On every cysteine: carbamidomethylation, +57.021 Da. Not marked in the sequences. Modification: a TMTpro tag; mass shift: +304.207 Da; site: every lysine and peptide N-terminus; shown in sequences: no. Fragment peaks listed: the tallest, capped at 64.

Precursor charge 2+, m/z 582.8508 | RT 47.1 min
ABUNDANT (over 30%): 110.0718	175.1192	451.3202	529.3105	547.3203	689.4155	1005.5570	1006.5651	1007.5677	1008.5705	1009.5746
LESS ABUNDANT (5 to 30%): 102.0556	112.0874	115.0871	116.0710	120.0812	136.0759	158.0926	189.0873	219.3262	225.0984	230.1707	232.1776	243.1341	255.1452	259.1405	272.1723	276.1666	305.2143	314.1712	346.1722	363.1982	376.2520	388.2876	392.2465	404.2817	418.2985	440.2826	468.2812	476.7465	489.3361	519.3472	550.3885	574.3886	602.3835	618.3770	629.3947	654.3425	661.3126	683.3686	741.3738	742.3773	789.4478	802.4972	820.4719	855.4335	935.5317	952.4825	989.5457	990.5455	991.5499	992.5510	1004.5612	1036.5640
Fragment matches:
y1 +R	175.1192
y2 +T	276.1666
y3 +S	363.1982
y5 +AI	547.3203
y7 +LE	789.4478
b1 +A	376.2520
b2 +L	489.3361
b3 +E	618.3770
b4 +A	689.4155
b5 +I	802.4972
y1-NH3	158.0926
y2-NH3	259.1405
y3-NH3	346.1722
y5-H2O	529.3105
int(LEA)	314.1712
Imm-E	102.0556
Imm-R-NH3	112.0874
intact tag	305.2143
Top hit: ALEAISTR, very high, 99%
Modifications: only the fixed ones
Calculated mass: 1163.6835 Da
Cleavages seen: 7 of 7
Neutral mass: 1163.687 Da

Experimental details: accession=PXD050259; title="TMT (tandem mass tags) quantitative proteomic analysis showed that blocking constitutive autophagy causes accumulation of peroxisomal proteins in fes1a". Taxonomy: Arabidopsis thaliana. Proteins were digested with trypsin. Mass spectrometer: Q Exactive HF. Fragmentation method: HCD.